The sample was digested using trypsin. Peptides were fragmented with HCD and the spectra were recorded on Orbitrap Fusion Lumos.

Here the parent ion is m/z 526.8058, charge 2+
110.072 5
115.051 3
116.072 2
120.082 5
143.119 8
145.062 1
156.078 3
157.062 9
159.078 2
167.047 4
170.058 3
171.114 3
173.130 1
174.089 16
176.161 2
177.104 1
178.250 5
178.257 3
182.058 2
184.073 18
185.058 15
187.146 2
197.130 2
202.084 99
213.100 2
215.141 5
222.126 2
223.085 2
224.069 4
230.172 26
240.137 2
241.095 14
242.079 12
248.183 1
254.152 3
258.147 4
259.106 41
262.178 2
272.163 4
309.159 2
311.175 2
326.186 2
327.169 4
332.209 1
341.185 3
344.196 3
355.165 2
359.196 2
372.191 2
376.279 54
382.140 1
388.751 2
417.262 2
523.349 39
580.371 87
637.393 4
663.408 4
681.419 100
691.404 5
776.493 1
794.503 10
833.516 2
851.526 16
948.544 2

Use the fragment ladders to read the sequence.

From precursor m/z 526.8058 and charge 2+, the neutral mass comes to 1051.597 Da.

y-ion series, C-terminus onward, starting at 19.018 (water plus a proton):
y1 376.279: +357.261 = K(+229.16)
y2 523.349: +147.070 = F
y3 580.371: +57.022 = G
y4 681.419: +101.048 = T
y5 794.503: +113.084 = L/I
y6 851.526: +57.023 = G
The gap from the last y ion to the whole peptide (MH+) is 201.08, which corresponds to a gap consistent with N + S

We read the b series from the N-terminus, starting from a proton (1.007):
b2 202.084: +201.077 = a gap consistent with N + S
b3 259.106: +57.022 = G
b4 372.191: +113.085 = L/I

That gives <201.077>GLTGFK[TMT6plex]; these steps do not settle the rest. Mass does not tell L from I, so L stands for either.

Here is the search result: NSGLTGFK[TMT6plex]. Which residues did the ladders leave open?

201.077 Da is NS, whose residues add up to 201.075.
The peptide's calculated mass is 1051.586 Da.

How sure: near certain, 99%
Matched peaks: F immonium = 120.082, int GL-CO = 143.119, int SG = 145.062, int TG = 159.078, int GL = 171.114, a2 = 174.089, b2-H2O = 184.073, b2-NH3 = 185.058, int LT-CO = 187.146, int LT-H2O = 197.130, b2 = 202.084, int LT = 215.141, intact tag = 230.172, int SGL-H2O = 240.137, b3-H2O = 241.095, b3-NH3 = 242.079, int GLT-H2O = 254.152, int SGL = 258.147, b3 = 259.106, int GLT = 272.163, y4-H2O(2+) = 332.209, a4 = 344.196, b4-NH3 = 355.165, int SGLT = 359.196, b4 = 372.191, y1 = 376.279, y5-H2O(2+) = 388.751, y6-H2O(2+) = 417.262, y2 = 523.349, y3 = 580.371, y4-H2O = 663.408, y4 = 681.419, y5-H2O = 776.493, y5 = 794.503, y6-H2O = 833.516, y6 = 851.526